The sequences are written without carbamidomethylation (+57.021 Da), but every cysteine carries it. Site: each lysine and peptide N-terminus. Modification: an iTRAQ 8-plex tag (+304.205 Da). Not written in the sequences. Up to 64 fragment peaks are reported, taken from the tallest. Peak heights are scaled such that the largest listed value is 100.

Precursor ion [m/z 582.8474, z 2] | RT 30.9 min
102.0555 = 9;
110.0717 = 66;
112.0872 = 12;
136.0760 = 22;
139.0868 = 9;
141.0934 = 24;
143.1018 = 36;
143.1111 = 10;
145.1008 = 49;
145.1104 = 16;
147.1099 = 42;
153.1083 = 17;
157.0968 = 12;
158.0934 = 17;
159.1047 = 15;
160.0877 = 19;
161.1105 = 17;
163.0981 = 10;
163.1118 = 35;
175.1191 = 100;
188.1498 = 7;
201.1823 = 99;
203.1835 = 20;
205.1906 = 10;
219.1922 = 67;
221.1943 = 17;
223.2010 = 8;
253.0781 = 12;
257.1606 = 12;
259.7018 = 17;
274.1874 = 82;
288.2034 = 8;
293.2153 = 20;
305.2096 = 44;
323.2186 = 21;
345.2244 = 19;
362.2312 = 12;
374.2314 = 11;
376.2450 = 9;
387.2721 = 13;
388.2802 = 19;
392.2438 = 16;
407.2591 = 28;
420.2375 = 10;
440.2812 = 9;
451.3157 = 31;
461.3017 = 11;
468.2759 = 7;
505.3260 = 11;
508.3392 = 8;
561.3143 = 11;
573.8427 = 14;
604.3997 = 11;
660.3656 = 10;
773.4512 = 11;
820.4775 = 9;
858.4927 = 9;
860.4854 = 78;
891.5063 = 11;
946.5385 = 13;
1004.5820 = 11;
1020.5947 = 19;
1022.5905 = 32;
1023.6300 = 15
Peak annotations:
* 175.1191 = y1 +R
* 274.1874 = y2 +V
* 345.2244 = y3 +A
* 660.3656 = y6 +VSE
* 773.4512 = y7 +L
* 392.2438 = b1 +S
* 505.3260 = b2 +L
* 604.3997 = b3 +V
* 820.4775 = b5 +SE
* 891.5063 = b6 +A
* 158.0934 = y1-NH3
* 257.1606 = y2-NH3
* 573.8427 = parent-H2O++
* 102.0555 = E immonium
* 112.0872 = R-NH3 immonium
Peptide candidates:
- SLVSEAVR, firm, 99%
Modified residues: only the fixed ones
Molecular formula: C43[13C]7H89N14[15N]O16
Precursor error: -1.2 ppm
Matched intensity: 24%
Cleavages seen: 6 of 7
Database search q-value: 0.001
Protein's organism: Penaeus vannamei
Neutral mass: 1163.680 Da
Order not shown by the fragments: S4-E5

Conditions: The material is from Penaeus vannamei. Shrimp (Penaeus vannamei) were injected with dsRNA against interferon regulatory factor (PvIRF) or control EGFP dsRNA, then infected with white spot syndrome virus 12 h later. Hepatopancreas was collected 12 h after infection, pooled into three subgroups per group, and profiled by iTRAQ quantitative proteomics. Conditions of this sample: material: hepatopancreas; treatment: white spot syndrome virus infection; time: 12 h post infection. Digested with trypsin. Spectrometer: Q Exactive HF.